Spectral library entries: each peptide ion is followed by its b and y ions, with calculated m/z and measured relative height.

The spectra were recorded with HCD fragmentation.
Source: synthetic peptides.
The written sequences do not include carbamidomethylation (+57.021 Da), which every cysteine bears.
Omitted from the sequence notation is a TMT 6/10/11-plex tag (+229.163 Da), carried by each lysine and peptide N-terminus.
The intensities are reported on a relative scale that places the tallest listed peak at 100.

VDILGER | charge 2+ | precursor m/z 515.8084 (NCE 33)
175.119 <100> <y_1>, 304.162 <2> <y_2>
329.239 <18> <b_1>, 361.183 <6> <y_3>
444.266 <98> <b_2>, 474.267 <9> <y_4>
557.350 <47> <b_3>, 587.351 <72> <y_5>
670.434 <38> <b_4>, 702.378 <20> <y_6>
727.455 <31> <b_5>, 856.498 <39> <b_6>

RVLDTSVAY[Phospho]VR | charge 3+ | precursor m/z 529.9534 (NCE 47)
175.119 <98> <y_1>, 193.639 <39> <b_1^2+>
243.174 <8> <b_2^2+>, 274.187 <13> <y_2>
299.716 <8> <b_3^2+>, 357.229 <100> <b_4^2+>
386.271 <10> <b_1>, 407.753 <12> <b_5^2+>
451.269 <39> <b_6^2+>, 485.340 <6> <b_2>
500.803 <28> <b_7^2+>, 517.217 <20> <y_3>
536.322 <17> <b_8^2+>, 588.254 <86> <y_4>
598.424 <6> <b_3>, 687.323 <26> <y_5>
713.451 <12> <b_4>, 774.355 <21> <y_6>
814.498 <4> <b_5>, 875.402 <17> <y_7>
901.530 <11> <b_6>, 990.429 <4> <y_8>
1000.599 <3> <b_7>, 1071.636 <3> <b_8>

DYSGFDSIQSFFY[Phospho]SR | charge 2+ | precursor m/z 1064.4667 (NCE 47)
175.119 <37> <y_1>, 262.151 <11> <y_2>
345.197 <100> <b_1>, 505.181 <6> <y_3>
508.260 <20> <b_2>, 595.292 <15> <b_3>
652.314 <21> <b_4>, 799.382 <9> <b_5>
886.349 <3> <y_6>, 914.409 <39> <b_6>
1001.441 <21> <b_7>, 1114.525 <3> <b_8>
1214.524 <2> <y_9>